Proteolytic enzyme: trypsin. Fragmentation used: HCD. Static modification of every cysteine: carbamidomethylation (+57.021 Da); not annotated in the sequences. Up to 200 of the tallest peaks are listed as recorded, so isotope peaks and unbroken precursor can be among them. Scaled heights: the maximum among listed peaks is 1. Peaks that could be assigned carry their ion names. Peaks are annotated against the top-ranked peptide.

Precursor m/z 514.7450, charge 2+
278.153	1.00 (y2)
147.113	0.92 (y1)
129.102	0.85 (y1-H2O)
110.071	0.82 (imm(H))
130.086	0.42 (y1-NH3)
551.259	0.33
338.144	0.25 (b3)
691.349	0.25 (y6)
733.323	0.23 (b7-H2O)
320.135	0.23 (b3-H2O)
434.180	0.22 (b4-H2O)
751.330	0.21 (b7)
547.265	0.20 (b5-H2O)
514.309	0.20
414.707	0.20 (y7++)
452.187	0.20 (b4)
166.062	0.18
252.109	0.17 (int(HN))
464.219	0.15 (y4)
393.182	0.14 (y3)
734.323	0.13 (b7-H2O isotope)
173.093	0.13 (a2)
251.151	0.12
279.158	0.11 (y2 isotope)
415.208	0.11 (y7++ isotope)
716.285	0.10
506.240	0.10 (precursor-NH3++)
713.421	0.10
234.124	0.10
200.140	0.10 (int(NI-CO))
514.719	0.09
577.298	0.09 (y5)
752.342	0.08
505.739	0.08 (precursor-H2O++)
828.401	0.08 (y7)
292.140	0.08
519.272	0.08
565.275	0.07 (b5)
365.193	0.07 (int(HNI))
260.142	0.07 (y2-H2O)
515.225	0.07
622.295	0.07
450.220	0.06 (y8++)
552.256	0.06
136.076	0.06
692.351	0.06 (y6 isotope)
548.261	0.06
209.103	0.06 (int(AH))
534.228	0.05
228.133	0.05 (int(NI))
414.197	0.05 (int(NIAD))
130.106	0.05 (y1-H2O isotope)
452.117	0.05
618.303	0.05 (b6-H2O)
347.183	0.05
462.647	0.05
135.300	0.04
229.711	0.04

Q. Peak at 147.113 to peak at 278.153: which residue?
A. Between the peaks lies a gap of 131.040, matching methionine (M), for which the residue mass is 131.040.

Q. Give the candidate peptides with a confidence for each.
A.
1. EAHNIADMK [very high]

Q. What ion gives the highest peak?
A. m/z 278.153 corresponds to y2, i.e. the last 2 residues (MK), charge 1+.

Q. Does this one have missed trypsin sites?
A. No missed cleavages.